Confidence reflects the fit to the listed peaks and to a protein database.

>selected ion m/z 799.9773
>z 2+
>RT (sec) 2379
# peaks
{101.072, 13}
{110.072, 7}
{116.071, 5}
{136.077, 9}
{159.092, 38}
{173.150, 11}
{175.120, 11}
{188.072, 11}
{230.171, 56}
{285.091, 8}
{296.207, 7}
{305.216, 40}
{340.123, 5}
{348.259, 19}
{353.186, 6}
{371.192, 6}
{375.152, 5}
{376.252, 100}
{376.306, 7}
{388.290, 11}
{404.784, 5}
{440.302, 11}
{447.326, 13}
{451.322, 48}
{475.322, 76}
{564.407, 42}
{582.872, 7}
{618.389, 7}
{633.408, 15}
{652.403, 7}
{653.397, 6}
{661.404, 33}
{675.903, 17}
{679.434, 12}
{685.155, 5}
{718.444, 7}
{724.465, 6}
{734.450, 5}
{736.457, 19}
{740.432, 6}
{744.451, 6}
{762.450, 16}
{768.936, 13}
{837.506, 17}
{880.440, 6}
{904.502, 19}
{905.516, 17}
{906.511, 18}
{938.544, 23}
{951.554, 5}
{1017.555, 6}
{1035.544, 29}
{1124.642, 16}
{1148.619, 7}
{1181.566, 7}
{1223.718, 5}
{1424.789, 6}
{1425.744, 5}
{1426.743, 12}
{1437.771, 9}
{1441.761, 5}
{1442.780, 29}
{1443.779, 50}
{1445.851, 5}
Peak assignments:
376.252 b1
475.322 b2
451.322 y1
564.407 y2
305.216 cleaved tag
159.092 Imm-W
661.404 b3
1035.544 b7
938.544 y6
348.259 a1
736.457 y4
837.506 y5
1124.642 y7
762.450 b4
633.408 a3
447.326 a2
679.434 y3
718.444 y4-H2O
1148.619 b8
1223.718 y8
375.152 internal-TTGD
734.450 a4
What it could be: {"(+304.21)-AVWTTGDIK(+304.21)": 0.99}
Calculated mass: 1597.9325 Da; Taxon: Mus musculus; Observed mass: 1597.940 Da

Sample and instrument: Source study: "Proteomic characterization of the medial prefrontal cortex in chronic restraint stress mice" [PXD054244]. The sample is from Mus musculus. Sample conditions: material: medial prefrontal cortex. The proteins underwent trypsin digestion. The spectra were recorded on Orbitrap Fusion Lumos.